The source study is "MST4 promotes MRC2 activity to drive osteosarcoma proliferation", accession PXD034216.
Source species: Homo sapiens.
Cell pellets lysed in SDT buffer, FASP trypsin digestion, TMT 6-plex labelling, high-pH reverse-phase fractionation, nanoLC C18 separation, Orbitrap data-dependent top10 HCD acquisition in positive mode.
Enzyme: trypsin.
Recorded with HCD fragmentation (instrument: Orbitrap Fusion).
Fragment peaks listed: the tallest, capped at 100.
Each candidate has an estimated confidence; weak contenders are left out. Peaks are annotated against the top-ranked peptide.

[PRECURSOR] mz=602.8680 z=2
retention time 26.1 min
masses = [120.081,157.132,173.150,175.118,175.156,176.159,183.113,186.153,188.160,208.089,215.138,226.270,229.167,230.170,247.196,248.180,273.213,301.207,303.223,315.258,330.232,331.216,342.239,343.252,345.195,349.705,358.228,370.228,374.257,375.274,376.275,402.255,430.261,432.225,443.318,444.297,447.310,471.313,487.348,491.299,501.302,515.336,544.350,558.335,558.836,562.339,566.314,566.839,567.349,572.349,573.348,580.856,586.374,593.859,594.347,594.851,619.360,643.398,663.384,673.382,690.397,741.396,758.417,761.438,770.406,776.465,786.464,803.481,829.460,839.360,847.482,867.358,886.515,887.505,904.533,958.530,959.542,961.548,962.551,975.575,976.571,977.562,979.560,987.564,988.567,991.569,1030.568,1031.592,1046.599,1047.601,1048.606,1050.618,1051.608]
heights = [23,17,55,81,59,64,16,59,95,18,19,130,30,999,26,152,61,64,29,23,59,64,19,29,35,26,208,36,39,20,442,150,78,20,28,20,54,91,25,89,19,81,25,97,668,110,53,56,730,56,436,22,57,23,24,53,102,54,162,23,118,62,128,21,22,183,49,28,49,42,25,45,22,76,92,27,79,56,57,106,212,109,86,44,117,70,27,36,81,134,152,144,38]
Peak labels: 376.275 [y1], 562.339 [y3], 619.360 [y4], 690.397 [y5], 803.481 [y6], 904.533 [y7], 301.207 [b1], 402.255 [b2], 515.336 [b3], 586.374 [b4], 643.398 [b5], 829.460 [b7], 886.515 [y7-18], 887.505 [y7-17], 273.213 [a1], 374.257 [a2], 487.348 [a3], 593.859 [precursor-18(2+)], 230.170 [cleaved tag]
Likeliest peptide: [+229.1629]-ATIAGGEK[+229.1629] (confident, 99%)
Elemental formula: C47[13C]8H95N11[15N]2O16
Calculated mass: 1203.7229 Da
Matched intensity: 29%
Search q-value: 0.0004
Precursor neutral mass: 1203.721 Da